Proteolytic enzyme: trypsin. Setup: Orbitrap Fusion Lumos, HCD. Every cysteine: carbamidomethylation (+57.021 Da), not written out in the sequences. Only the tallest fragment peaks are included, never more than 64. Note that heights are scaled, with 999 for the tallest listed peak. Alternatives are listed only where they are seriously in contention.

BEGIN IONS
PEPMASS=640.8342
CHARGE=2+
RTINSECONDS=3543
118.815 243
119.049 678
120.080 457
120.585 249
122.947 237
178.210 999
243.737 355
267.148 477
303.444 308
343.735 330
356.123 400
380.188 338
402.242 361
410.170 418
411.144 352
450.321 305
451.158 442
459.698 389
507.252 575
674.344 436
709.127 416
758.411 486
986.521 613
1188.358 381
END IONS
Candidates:
#1 FFDINELGGLR (90%)
Formula: C59H89N15O17; Explained intensity: 27%
What each peak is: 120.080 immonium F | 267.148 a2 | 402.242 y4 | 410.170 b3 | 758.411 y7 | 986.521 y9